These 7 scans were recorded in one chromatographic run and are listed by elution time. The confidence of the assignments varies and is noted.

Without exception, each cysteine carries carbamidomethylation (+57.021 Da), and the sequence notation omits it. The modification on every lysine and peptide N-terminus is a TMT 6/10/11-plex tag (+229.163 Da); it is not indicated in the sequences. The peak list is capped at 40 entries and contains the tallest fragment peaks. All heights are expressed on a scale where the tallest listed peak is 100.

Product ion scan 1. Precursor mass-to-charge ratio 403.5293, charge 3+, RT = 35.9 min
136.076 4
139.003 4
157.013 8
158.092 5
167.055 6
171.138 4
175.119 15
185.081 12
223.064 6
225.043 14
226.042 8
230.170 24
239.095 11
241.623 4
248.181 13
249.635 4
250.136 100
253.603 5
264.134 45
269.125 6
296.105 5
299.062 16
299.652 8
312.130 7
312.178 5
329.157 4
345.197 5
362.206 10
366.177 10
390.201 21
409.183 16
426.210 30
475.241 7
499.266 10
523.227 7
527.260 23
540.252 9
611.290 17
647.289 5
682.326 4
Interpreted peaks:
175.119 y1 +R
329.157 y3 +N[Ammonia-loss]G
426.210 y4 +P
540.252 y5 +N
611.290 y6 +A
682.326 y7 +A
390.201 b1 +C
527.260 b2 +H
264.134 b2++
299.652 b3++ +A
158.092 y1-NH3
312.130 y3-NH3
409.183 y4-NH3
523.227 y5-NH3
362.206 a1
499.266 a2
230.170 tag ion
Likeliest peptide: CHAANPN[Ammonia-loss]GR
Confidence in the match: fair

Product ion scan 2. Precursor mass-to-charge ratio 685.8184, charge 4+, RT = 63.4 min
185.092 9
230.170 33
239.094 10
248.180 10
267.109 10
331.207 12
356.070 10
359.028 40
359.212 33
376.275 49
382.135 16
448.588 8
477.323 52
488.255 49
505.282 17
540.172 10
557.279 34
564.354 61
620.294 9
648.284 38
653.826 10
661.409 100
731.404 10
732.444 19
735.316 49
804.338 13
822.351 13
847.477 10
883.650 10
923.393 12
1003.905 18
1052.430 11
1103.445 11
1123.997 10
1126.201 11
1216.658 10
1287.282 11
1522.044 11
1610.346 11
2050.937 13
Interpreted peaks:
376.275 y1 +K
477.323 y2 +T
564.354 y3 +S
661.409 y4 +P
331.207 y4++
732.444 y5 +A
847.477 y6 +D
359.212 b1 +E
488.255 b2 +E
648.284 b3 +C
735.316 b4 +S
822.351 b5 +S
923.393 b6 +T
1052.430 b7 +E
1003.905 b15++
804.338 b5-H2O
620.294 a3
185.092 internal-PS
267.109 internal-EH
382.135 internal-HED
230.170 tag ion
Likeliest peptide: EECSSTESTQQEHEDAPSTK as its M+2 isotope
Confidence in the match: firm
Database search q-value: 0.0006

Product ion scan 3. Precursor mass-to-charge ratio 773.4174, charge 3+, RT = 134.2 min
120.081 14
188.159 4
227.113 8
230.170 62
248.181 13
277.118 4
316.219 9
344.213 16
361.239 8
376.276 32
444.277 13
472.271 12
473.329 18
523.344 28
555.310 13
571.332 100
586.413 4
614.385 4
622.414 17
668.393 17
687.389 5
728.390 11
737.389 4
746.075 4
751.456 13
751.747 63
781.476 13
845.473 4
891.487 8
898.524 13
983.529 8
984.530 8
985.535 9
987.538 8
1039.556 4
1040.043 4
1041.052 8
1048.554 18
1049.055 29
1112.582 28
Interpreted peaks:
376.276 y1 +K
523.344 y2 +F
622.414 y3 +V
751.456 y4 +E
898.524 y5 +F
571.332 y7++ +SR
344.213 b1 +N
472.271 b2 +Q
845.473 b5 +M[Oxidation]LI
555.310 b3-CH4SO
668.393 b4-CH4SO
781.476 b5-CH4SO
1112.582 b8-CH4SO
316.219 a1
444.277 a2
751.747 p-CH4SO+++
277.118 internal-FE
120.081 immonium F
230.170 tag ion
Likeliest peptide: NQM[Oxidation]LISEDSRFEVFK as its M+1 isotope
Confidence in the match: firm
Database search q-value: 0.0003

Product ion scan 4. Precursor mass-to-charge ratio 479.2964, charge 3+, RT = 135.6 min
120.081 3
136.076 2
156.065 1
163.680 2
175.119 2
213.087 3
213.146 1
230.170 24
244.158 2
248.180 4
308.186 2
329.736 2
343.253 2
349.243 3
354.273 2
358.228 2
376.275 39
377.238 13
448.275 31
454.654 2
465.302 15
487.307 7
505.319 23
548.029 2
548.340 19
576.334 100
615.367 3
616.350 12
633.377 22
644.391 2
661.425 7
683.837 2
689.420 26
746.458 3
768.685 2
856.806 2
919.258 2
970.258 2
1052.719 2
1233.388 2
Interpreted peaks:
376.275 y1 +K
505.319 y2 +E
633.377 y3 +Q
746.458 y4 +I
377.238 b1 +F
448.275 b2 +A
576.334 b3 +Q
689.420 b4 +I
487.307 y2-H2O
244.158 y2-H2O++
615.367 y3-H2O
616.350 y3-NH3
308.186 y3-H2O++
349.243 a1
548.340 a3
661.425 a4
120.081 immonium F
230.170 tag ion
Likeliest peptide: FAQIIQEK as its M+1 isotope
Confidence in the match: firm
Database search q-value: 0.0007

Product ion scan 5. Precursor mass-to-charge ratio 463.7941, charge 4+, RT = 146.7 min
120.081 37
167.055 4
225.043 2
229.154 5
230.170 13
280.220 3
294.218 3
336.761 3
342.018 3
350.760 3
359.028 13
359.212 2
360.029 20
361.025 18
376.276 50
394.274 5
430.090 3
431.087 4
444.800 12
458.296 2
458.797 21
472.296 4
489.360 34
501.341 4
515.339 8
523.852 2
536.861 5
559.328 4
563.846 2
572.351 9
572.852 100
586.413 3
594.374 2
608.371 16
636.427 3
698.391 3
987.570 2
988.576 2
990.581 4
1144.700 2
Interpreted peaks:
376.276 y1 +K
489.360 y2 +L
636.427 y3 +F
294.218 b1++ +K
350.760 b2++ +I
394.274 b3++ +S
458.797 b4++ +E
515.339 b5++ +L
1144.700 b6 +D
572.852 b6++
608.371 b7++ +A
563.846 b6-H2O++
120.081 immonium F
230.170 tag ion
Likeliest peptide: KISELDAFLK as its M+1 isotope
Confidence in the match: firm
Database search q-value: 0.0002

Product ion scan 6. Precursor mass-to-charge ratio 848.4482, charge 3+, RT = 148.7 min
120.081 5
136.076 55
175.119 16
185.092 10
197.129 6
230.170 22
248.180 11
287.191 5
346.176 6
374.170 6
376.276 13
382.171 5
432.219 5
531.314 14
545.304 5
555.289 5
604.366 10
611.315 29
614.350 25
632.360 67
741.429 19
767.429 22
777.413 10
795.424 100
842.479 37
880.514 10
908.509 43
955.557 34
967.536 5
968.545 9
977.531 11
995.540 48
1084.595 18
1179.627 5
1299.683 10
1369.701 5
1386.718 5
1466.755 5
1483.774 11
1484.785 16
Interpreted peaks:
175.119 y1 +R
432.219 y3 +QE
545.304 y4 +I
287.191 b1 +G
531.314 b3 +PF
632.360 b4 +T
795.424 b5 +Y
908.509 b6 +I
995.540 b7 +S
1179.627 b9 +PS
741.429 y6-CH4SO
842.479 y7-CH4SO
955.557 y8-CH4SO
1084.595 y9-CH4SO
1299.683 y11-CH4SO
1386.718 y12-CH4SO
1483.774 y13-CH4SO
614.350 b4-H2O
777.413 b5-H2O
977.531 b7-H2O
604.366 a4
767.429 a5
880.514 a6
185.092 internal-SP
346.176 internal-PFT
120.081 immonium F
136.076 immonium Y
230.170 tag ion
1484.785 y13-CH4SO isotope
Likeliest peptide: GPFTYISPSNTELTLM[Oxidation]IQER as its M+1 isotope
Confidence in the match: good
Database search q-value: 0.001

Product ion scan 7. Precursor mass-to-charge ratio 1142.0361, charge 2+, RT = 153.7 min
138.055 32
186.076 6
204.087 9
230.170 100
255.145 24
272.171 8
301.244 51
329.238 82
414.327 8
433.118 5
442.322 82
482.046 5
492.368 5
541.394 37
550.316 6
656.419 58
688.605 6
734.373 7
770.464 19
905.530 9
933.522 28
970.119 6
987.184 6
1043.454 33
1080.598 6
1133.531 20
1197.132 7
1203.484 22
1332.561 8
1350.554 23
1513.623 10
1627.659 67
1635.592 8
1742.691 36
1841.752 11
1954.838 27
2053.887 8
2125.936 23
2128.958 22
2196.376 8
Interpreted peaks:
272.171 y2 +PR
1043.454 y10
1203.484 y11 +C
1350.554 y12 +F
1513.623 y13 +Y
1627.659 y14 +N
1742.691 y15 +D
1841.752 y16 +V
1954.838 y17 +L
329.238 b1 +V
442.322 b2 +L
541.394 b3 +V
656.419 b4 +D
770.464 b5 +N
933.522 b6 +Y
1080.598 b7 +F
255.145 y2-NH3
301.244 a1
414.327 a2
905.530 a6
1133.531 p-NH3++
230.170 tag ion
Likeliest peptide: VLVDNYFCGAED[Dehydrated]GLSCPR
Confidence in the match: tentative
Runners-up: VLVDNYFCGAEDGLS[Dehydrated]CPR [speculative]; VLVDNYFCGAE[Dehydrated]DGLSCPR [speculative]
These differ only in where the modification sits.

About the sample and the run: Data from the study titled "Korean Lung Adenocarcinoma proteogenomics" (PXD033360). Sampled organism(s): Homo sapiens. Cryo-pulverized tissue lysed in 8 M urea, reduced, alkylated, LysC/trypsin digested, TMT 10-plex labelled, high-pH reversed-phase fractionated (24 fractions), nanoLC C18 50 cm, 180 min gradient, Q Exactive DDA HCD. Sample details: material: lung tissue; clinical group: never-smoker lung adenocarcinoma without EGFR or ALK alteration; extract: tryptic peptides, high-pH reversed-phase fraction, global proteome; fraction: 12. Peptides were produced with trypsin as the protease. MS instrument: Q Exactive | fragmentation: HCD.